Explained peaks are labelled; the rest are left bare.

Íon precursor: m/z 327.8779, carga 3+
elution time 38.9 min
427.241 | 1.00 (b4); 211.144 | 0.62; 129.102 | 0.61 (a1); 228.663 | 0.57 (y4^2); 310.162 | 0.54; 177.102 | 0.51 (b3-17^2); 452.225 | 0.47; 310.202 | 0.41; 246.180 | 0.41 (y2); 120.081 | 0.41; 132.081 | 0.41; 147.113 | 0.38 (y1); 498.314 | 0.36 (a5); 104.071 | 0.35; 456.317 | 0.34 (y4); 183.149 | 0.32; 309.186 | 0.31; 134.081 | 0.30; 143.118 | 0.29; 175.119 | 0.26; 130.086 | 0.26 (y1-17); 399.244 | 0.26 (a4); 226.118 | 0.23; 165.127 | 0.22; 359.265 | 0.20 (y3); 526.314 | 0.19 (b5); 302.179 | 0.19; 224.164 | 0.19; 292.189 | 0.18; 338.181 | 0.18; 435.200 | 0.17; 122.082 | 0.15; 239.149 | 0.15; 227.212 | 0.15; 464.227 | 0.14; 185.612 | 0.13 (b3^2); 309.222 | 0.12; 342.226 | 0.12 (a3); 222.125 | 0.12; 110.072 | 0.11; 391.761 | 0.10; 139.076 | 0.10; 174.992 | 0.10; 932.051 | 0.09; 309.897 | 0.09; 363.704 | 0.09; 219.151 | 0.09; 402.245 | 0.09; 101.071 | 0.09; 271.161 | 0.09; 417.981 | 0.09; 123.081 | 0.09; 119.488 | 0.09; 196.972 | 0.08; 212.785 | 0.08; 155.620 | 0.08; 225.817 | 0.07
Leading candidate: (cam)-VRGGVPLVK, possible

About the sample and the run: Derived from Homo sapiens. Sample details: material: CD4+ T helper cells (TH0 culture); treatment: UV crosslinking; extract: oligo-dT RNA interactome capture eluate, RNase treated. The peptides result from digestion with trypsin. Spectra from Q Exactive HF, fragmentation method HCD.